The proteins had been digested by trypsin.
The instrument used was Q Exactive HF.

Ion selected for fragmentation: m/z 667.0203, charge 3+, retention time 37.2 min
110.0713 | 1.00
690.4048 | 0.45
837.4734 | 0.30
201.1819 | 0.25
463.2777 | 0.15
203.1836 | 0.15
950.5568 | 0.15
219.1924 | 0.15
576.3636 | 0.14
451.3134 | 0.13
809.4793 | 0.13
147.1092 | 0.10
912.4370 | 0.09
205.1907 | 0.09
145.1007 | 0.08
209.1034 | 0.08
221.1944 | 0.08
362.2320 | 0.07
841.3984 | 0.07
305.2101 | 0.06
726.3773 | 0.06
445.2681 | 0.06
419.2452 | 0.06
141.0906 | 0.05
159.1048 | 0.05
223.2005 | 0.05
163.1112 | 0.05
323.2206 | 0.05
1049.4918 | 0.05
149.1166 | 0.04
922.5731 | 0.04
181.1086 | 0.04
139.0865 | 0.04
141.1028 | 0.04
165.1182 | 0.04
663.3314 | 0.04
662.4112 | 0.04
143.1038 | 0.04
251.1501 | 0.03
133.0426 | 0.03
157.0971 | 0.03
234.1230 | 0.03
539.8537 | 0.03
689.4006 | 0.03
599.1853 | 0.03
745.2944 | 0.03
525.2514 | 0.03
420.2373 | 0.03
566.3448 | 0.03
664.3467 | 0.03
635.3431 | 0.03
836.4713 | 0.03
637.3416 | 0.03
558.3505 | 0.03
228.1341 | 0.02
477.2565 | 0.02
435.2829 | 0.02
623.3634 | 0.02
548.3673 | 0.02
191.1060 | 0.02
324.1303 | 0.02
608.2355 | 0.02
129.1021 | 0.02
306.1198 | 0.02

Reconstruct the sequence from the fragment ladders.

Precursor m/z 667.0203, charge 3+, neutral mass 1998.039 Da.

y fragments, read from the C-terminus, starting with one water and one proton (19.018):
y1 451.3134: +432.2956 = K(+304.21)
y2 566.3448: +115.0314 = D
y3 726.3773: +160.0325 = C(+57.02)
y4 841.3984: +115.0211 = D
y5 912.4370: +71.0386 = A
y6 1049.4918: +137.0548 = H
Delta mass, final y ion to intact peptide (MH+): 949.55 = an unassigned stretch

Stepping through the b ions from the N-terminus, beginning from a proton (1.007):
b1 362.2320: +361.2247 = G with the terminal +304.21
b2 463.2777: +101.0457 = T
b3 576.3636: +113.0859 = L/I
b4 690.4048: +114.0412 = N
b5 837.4734: +147.0686 = F
b6 950.5568: +113.0834 = L/I

The peptide in the match is [iTRAQ8plex]-GTINFLHADC[Carbamidomethyl]DK[iTRAQ8plex], at 1998.045 Da by calculation. Caveat: nothing in these steps tells L from I.

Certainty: 99%
Peak annotations: {"110.07": "immonium H", "133.04": "immonium C(cam)", "181.11": "int(HA-CO)", "209.10": "int(HA)", "228.13": "int(IN)", "251.15": "int(LH)", "305.21": "whole tag", "324.13": "int(HAD)", "362.23": "b1", "435.28": "a2", "445.27": "b2-H2O", "451.31": "y1", "463.28": "b2", "525.25": "y6++", "548.37": "a3", "558.35": "b3-H2O", "566.34": "y2", "576.36": "b3", "637.34": "b9++", "662.41": "a4", "690.40": "b4", "726.38": "y3", "809.48": "a5", "837.47": "b5", "841.40": "y4", "912.44": "y5", "950.56": "b6", "1049.49": "y6"}